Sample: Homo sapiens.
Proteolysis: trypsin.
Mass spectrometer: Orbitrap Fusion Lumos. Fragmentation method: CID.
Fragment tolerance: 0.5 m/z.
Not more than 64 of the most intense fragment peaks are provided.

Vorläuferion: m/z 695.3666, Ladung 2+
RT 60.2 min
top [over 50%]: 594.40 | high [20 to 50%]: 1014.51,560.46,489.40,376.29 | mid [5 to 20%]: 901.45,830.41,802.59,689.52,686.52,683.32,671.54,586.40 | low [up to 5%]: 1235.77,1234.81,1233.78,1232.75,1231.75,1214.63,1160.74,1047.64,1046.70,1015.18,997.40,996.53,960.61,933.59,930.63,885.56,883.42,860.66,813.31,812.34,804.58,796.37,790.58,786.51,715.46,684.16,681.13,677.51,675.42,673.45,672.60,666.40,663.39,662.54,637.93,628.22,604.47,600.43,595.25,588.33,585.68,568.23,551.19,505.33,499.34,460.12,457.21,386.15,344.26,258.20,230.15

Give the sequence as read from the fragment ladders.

Precursor m/z = 695.3666, charge = 2+, neutral mass = 1388.719 Da.

With water plus a proton (19.018) as the starting point, the y ladder from the C-terminus reads:
y1 376.29: +357.27 = K(+229.16)
y2 489.40: +113.11 = L/I
y3 560.46: +71.06 = A
y4 689.52: +129.06 = E
y5 802.59: +113.07 = L/I
y6 930.63: +128.04 = Q
Gap between the last y ion and the whole peptide (MH+): 459.10 = a stretch of undetermined residues

b ions in order from the N-terminus, measured from a proton (1.007):
b 588.33: +587.32 = a stretch of undetermined residues
b 830.41: +242.08 = possibly E + L/I, or N + Q
b 901.45: +71.04 = A
b 1014.51: +113.06 = L/I
Last b ion to MH+ minus water: 357.21 = K(+229.16)

Result: <459.10>QLEALK(tmt), incomplete where a mass is shown. L stands for leucine or isoleucine, which have the same mass.

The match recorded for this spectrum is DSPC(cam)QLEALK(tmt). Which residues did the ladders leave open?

Gap 459.10 -> DSPC(cam) (459.142)
Calculated mass 1388.717 Da; observed 1388.719 Da.

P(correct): 0.99
Peak annotations: y8 2+ 594.40; y1 376.29; b9 1014.51; y2 489.40; y3 560.46; p-H2O 2+ 686.52; b8 901.45; y4 689.52; b7 830.41; y5 802.59; y4-H2O 671.54; b6-H2O 683.32; b9-H2O 996.53; b5 588.33; y6 930.63; b7-H2O 812.34; b8-H2O 883.42; a6 673.45; y9 2+ 637.93; b6-H2O iso1 684.16; y4-H2O iso1 672.60